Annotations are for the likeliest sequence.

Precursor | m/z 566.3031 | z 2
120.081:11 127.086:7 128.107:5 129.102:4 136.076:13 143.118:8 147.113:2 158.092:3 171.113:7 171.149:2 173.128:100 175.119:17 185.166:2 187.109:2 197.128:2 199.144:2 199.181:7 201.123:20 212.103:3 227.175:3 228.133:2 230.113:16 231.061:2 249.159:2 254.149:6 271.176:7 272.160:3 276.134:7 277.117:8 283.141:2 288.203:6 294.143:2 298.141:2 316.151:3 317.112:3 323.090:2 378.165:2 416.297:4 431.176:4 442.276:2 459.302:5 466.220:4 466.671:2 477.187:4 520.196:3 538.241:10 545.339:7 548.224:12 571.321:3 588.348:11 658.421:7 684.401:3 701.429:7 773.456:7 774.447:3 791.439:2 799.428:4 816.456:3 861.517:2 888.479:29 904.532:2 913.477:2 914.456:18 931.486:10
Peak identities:
* 175.119 = y1
* 288.203 = y2
* 459.302 = y3
* 588.348 = y4
* 701.429 = y5
* 816.456 = y6
* 931.486 = y7
* 201.123 = b2
* 316.151 = b3
* 431.176 = b4
* 158.092 = y1-NH3
* 271.176 = y2-NH3
* 442.276 = y3-NH3
* 571.321 = y4-NH3
* 684.401 = y5-NH3
* 799.428 = y6-NH3
* 913.477 = y7-H2O
* 914.456 = y7-NH3
* 298.141 = b3-H2O
* 173.128 = a2
* 231.061 = int DD
Call: SIDDIEK(+43.01)IR
Assignment confidence: high
Mods: carbamylation on K7 | Theoretical neutral mass: 1130.5932 Da | Precursor mass error: -1.3 ppm | Intensity explained: 50% | Bonds covered: 7 of 8 | Order taken from the database: S1-I2

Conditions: Photoaffinity probe (7.5 µM) labelling with UV crosslinking, then click chemistry to biotin-TAMRA. Streptavidin enrichment with on-bead trypsin/Lys-C digestion, or in-gel digestion. Nano-LC on a 50 cm C18 column, DDA on Q Exactive Plus/HF. Digestion enzyme: trypsin.